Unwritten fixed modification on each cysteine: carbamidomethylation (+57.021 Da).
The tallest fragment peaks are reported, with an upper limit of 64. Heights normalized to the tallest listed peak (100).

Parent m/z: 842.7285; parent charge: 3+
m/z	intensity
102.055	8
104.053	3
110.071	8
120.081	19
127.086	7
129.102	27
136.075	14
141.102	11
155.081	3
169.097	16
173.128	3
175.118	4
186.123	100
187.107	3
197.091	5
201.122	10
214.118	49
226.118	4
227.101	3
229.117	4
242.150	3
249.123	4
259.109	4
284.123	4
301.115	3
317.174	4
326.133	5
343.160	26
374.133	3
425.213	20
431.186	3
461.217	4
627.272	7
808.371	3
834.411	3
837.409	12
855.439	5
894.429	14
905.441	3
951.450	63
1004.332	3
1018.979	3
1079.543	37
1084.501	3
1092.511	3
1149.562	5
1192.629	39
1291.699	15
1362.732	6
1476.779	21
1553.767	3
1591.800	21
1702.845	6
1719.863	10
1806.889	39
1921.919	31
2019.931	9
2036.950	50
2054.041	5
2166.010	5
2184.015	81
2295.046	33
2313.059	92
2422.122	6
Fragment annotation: 186.123 -> a(2); 2313.059 -> y(21); 2184.015 -> y(20); 951.450 -> y(9); 2036.950 -> y(19); 214.118 -> b(2); 1192.629 -> y(11); 1806.889 -> y(17); 1079.543 -> y(10); 2295.046 -> y(21)-18; 1921.919 -> y(18); 343.160 -> b(3); 1591.800 -> y(15); 1476.779 -> y(14); 425.213 -> y(3); 120.081 -> immonium F; 1291.699 -> y(12); 894.429 -> y(8); 136.075 -> immonium Y; 837.409 -> y(7); 1719.863 -> y(16); 201.122 -> int(LS); 2019.931 -> y(19)-17; 102.055 -> immonium E; 627.272 -> y(5); 127.086 -> int(GP-28); 1702.845 -> y(16)-17; 1362.732 -> y(13); 197.091 -> b(2)-17; 2166.010 -> y(20)-18; 326.133 -> b(3)-17; 175.118 -> y(1); 229.117 -> int(VE); 173.128 -> int(LS-28); 1018.979 -> y(19)^2; 155.081 -> int(GP); 1092.511 -> y(20)^2; 301.115 -> int(DNA)
Matches:
- NVEFDDSQDNAVLKGGPLSDSYR	very strong, 99%
PTMs: none | Elemental formula: C107H164N30O41 | Theoretical neutral mass: 2525.1670 Da | Matched intensity: 86% | Backbone bonds with an ion: 18 of 22 | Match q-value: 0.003 | Neutral mass: 2525.164 Da

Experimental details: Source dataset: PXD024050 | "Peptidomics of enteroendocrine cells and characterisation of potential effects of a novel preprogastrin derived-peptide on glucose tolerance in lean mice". Species: Mus musculus. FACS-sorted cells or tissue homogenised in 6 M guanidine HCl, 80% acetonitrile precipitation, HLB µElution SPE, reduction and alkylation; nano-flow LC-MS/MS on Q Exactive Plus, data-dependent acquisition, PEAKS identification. No protease digestion was performed before the peptides were measured.